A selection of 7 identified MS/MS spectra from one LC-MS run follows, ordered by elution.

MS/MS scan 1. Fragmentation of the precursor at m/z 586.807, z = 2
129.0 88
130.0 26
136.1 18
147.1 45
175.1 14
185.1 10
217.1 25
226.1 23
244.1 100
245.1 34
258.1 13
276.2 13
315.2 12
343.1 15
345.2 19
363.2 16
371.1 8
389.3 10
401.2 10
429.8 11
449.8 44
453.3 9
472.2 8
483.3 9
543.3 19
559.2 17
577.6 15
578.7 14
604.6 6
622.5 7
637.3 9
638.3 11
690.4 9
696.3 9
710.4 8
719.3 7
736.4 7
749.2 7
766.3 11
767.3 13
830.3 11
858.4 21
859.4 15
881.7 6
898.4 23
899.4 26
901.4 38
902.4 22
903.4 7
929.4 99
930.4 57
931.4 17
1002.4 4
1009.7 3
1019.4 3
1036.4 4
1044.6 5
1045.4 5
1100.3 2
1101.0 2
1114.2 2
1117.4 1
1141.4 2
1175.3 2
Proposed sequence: (ac)-SQERFPAAPK [near certain]
Peaks accounted for: 129.0: y(1)-H2O+ | 147.1: y(1)+ | 226.1: y(2)-H2O+ | 244.1: y(2)+ | 258.1: b(2)+ | 315.2: y(3)+ | 429.8: b(7)++ | 483.3: y(5)+ | 543.3: b(4)+ | 577.6: precursor-H2O++ | 690.4: b(5)+ | 830.3: a(7)+ | 858.4: b(7)+ | 859.4: b(7)+ iso1 | 901.4: a(8)+ | 929.4: b(8)+ | 930.4: b(8)+ iso1

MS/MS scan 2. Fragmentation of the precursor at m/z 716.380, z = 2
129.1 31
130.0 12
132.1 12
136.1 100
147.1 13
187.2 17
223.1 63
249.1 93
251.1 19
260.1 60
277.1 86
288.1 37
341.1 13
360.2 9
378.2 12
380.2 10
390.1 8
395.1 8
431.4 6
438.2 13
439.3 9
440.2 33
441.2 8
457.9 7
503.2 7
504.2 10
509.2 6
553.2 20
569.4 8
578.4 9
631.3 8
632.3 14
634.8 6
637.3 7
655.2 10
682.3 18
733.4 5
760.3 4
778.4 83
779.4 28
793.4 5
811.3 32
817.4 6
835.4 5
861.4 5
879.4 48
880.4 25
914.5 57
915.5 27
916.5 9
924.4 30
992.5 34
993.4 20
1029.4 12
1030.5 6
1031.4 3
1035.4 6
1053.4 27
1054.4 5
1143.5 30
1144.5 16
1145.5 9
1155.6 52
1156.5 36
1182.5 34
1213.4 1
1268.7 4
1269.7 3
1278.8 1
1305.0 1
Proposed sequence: YLYLTPQDYKK [near certain]
Peaks accounted for: 129.1: y(1)-H2O+ | 147.1: y(1)+ | 249.1: a(2)+ | 277.1: b(2)+ | 341.1: y(5)++ | 438.2: y(3)+ | 440.2: b(3)+ | 441.2: b(3)+ iso1 | 553.2: y(4)+ or b(4)+ | 569.4: y(9)-H2O++ | 578.4: y(9)++ | 637.3: b(5)-NH3+ | 733.4: b(6)-H2O+ | 760.3: y(6)-H2O+ | 778.4: y(6)+ | 779.4: y(6)+ iso1 | 879.4: y(7)+ | 880.4: y(7)+ iso1 | 992.5: y(8)+ | 993.4: y(8)+ iso1 | 1155.6: y(9)+ | 1156.5: y(9)+ iso1 | 1268.7: y(10)+ | 1269.7: y(10)+ iso1

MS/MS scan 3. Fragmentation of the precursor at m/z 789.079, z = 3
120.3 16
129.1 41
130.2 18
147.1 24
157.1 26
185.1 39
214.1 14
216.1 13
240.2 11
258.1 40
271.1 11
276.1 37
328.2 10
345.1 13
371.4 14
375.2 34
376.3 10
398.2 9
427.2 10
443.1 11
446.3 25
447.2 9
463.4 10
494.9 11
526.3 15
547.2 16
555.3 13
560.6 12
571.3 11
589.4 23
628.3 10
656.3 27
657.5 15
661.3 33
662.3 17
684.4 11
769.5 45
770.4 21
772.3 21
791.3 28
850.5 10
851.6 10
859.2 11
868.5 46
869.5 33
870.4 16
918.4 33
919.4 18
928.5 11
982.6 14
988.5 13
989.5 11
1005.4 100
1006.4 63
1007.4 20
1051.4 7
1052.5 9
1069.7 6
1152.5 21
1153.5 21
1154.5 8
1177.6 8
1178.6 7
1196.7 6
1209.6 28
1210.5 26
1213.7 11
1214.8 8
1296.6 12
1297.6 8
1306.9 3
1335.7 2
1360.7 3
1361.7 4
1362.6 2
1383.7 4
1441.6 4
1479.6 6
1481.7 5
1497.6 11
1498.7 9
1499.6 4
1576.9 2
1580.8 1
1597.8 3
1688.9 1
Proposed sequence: IALKETLVGGSSGFSQENTAVEK [near certain]
Peaks accounted for: 129.1: y(1)-H2O+ | 147.1: y(1)+ | 157.1: a(2)+ | 185.1: b(2)+ | 214.1: b(4)++ | 258.1: y(2)-H2O+ | 276.1: y(2)+ | 375.2: y(3)+ | 376.3: y(3)+ iso1 | 446.3: y(4)+ | 447.2: y(4)+ iso1 | 463.4: b(9)++ | 526.3: b(11)-H2O++ | 547.2: y(5)+ | 555.3: b(5)+ | 656.3: b(6)+ | 661.3: y(6)+ | 662.3: y(6)+ iso1 | 769.5: b(7)+ | 770.4: b(7)+ iso1 | 772.3: y(7)-H2O+ | 850.5: b(8)-H2O+ | 868.5: b(8)+ | 869.5: b(8)+ iso1 | 918.4: y(8)+ | 919.4: y(8)+ iso1 | 982.6: b(10)+ | 988.5: y(9)-NH3+ | 989.5: y(9)-NH3+ iso1 | 1005.4: y(9)+ | 1006.4: y(9)+ iso1 | 1069.7: b(11)+ | 1152.5: y(10)+ | 1196.7: b(13)-NH3+ | 1209.6: y(11)+ | 1210.5: y(11)+ iso1 | 1213.7: b(13)+ | 1214.8: b(13)+ iso1 | 1296.6: y(12)+ | 1297.6: y(12)+ iso1 | 1360.7: b(14)+ | 1383.7: y(13)+ | 1479.6: y(15)-H2O+ | 1497.6: y(15)+ | 1498.7: y(15)+ iso1

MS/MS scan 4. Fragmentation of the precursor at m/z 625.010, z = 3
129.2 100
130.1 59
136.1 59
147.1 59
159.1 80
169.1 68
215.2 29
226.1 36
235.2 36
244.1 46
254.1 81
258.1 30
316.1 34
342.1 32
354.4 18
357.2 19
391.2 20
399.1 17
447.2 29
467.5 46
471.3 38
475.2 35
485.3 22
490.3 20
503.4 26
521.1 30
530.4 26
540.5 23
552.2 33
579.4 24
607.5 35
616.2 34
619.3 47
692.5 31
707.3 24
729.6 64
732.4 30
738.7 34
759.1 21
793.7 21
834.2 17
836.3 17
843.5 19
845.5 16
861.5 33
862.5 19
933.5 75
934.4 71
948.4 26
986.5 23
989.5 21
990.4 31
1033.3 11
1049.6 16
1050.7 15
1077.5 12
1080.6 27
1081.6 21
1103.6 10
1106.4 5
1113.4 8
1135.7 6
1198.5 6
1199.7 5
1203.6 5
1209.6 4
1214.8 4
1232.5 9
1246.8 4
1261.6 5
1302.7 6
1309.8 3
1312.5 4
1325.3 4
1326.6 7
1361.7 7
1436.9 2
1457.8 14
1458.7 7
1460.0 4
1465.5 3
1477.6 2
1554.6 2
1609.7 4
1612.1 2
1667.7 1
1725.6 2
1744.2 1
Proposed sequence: WTKPKELEELEVMIK [near certain]
Peaks accounted for: 129.2: y(1)-H2O+ | 147.1: y(1)+ | 159.1: imm. W | 391.2: y(3)+ | 399.1: b(3)-NH3+ | 485.3: a(4)+ | 490.3: y(4)+ | 552.2: y(9)++ | 619.3: y(5)+ | 692.5: b(11)++ | 729.6: y(12)++ | 732.4: y(6)+ | 793.7: y(13)++ | 861.5: y(7)+ | 862.5: y(7)+ iso1 | 990.4: y(8)+ | 1103.6: y(9)+ | 1232.5: y(10)+ | 1457.8: y(12)+ | 1458.7: y(12)+ iso1

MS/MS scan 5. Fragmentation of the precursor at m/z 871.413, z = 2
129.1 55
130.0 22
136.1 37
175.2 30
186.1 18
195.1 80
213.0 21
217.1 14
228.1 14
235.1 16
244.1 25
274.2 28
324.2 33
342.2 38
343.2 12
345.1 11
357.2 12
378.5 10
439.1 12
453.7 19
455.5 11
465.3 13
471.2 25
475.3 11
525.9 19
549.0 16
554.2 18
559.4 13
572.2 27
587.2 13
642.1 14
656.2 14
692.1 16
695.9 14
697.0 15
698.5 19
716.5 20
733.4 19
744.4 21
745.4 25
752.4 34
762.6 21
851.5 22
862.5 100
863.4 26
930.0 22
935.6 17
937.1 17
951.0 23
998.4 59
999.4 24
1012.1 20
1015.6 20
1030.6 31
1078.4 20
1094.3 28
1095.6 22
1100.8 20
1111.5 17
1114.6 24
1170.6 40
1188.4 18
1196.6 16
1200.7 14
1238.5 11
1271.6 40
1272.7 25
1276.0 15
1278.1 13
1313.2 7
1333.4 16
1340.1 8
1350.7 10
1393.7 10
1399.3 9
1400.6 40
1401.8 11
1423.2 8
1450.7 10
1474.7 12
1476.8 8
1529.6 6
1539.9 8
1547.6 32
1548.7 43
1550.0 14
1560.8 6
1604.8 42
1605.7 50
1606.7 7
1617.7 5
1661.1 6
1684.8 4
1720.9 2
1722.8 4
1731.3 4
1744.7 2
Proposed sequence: HGFETGDFVTFTEVR [near certain]
Peaks accounted for: 175.2: y(1)+ | 195.1: b(2)+ | 274.2: y(2)+ | 324.2: b(3)-H2O+ | 342.2: b(3)+ | 471.2: b(4)+ | 554.2: b(5)-H2O+ | 572.2: b(5)+ | 744.4: b(7)+ | 752.4: y(6)+ | 851.5: y(7)+ | 862.5: precursor-H2O++ | 998.4: y(8)+ | 999.4: y(8)+ iso1 | 1170.6: y(10)+ | 1238.5: b(11)+ | 1271.6: y(11)+ | 1272.7: y(11)+ iso1 | 1400.6: y(12)+ | 1450.7: b(13)-H2O+ | 1529.6: y(13)-H2O+ | 1547.6: y(13)+ | 1604.8: y(14)+ | 1605.7: y(14)+ iso1

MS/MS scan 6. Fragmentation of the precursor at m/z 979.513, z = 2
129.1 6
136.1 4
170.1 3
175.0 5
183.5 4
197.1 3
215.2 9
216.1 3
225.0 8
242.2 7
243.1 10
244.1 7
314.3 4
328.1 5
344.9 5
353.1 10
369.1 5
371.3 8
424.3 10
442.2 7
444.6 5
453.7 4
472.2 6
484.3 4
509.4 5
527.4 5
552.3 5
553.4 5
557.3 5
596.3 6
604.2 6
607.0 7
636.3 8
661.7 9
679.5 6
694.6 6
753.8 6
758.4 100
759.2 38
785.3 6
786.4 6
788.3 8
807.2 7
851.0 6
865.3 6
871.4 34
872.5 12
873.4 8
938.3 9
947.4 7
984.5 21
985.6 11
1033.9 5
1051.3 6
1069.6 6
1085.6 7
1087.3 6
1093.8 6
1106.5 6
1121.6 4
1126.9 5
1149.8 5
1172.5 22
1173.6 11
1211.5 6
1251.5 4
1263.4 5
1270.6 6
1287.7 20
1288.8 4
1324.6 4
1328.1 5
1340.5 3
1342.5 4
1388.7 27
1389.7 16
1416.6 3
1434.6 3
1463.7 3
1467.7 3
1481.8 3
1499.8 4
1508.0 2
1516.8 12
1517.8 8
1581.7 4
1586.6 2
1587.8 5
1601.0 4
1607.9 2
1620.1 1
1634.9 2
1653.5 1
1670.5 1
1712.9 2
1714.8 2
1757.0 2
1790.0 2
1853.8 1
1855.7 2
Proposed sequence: ELQAQTDSTLLPGSLSAAR [near certain]
Peaks accounted for: 175.0: y(1)+ | 215.2: a(2)+ | 225.0: b(2)-H2O+ | 243.1: b(2)+ | 353.1: b(3)-H2O+ | 371.3: b(3)+ | 424.3: b(4)-H2O+ | 442.2: b(4)+ | 552.3: b(5)-H2O+ | 604.2: y(6)+ | 758.4: y(8)+ | 759.2: y(8)+ iso1 | 786.4: b(7)+ | 871.4: y(9)+ | 872.5: y(9)+ iso1 | 873.4: b(8)+ | 984.5: y(10)+ | 985.6: y(10)+ iso1 | 1069.6: b(10)-H2O+ | 1085.6: y(11)+ | 1172.5: y(12)+ or a(11)+ | 1270.6: y(13)-NH3+ | 1287.7: y(13)+ | 1288.8: y(13)+ iso1 | 1388.7: y(14)+ | 1389.7: y(14)+ iso1 | 1499.8: y(15)-NH3+ | 1516.8: y(15)+ | 1517.8: y(15)+ iso1 | 1587.8: y(16)+ | 1712.9: b(17)+

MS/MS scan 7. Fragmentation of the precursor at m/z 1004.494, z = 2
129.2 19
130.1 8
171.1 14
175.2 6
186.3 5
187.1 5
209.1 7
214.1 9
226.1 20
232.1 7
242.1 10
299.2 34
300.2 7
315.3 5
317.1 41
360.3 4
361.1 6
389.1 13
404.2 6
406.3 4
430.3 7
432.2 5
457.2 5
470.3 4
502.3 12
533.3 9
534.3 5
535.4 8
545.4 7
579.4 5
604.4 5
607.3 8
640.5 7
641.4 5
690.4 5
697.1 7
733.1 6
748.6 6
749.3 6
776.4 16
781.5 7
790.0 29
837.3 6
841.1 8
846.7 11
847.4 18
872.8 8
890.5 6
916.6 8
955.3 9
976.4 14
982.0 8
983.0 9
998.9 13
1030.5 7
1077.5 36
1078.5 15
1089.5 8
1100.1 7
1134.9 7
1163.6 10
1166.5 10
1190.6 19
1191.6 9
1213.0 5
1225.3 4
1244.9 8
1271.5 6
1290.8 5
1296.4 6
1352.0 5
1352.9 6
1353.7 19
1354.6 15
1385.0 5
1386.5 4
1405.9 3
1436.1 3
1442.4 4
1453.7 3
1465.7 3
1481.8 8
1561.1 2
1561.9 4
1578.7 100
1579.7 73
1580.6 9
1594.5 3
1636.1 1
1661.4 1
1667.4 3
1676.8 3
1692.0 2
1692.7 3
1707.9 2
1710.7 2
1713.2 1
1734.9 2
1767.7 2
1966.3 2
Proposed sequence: STQIPQYLTEAGWTAEGR [near certain]
Peaks accounted for: 171.1: b(2)-H2O+ | 175.2: y(1)+ | 214.1: y(2)-H2O+ | 232.1: y(2)+ | 299.2: b(3)-H2O+ | 317.1: b(3)+ | 361.1: y(3)+ | 430.3: b(4)+ | 432.2: y(4)+ | 533.3: y(5)+ | 776.4: y(7)+ | 790.0: y(14)++ | 846.7: y(15)++ | 847.4: y(8)+ | 976.4: y(9)+ | 1077.5: y(10)+ | 1078.5: y(10)+ iso1 | 1190.6: y(11)+ | 1191.6: y(11)+ iso1 | 1353.7: y(12)+ | 1354.6: y(12)+ iso1 | 1481.8: y(13)+ | 1578.7: y(14)+ | 1579.7: y(14)+ iso1 | 1692.0: y(15)+

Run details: Taxon: Xenopus laevis. Recorded for this sample: material: egg extract; extract: biotinylated H3.3 N-terminal tail peptide pull-down, streptavidin beads. The digesting enzyme was trypsin. Data were collected with HCD fragmentation on Orbitrap Fusion. Low-resolution MS/MS; allow 0.5 m/z on fragment masses.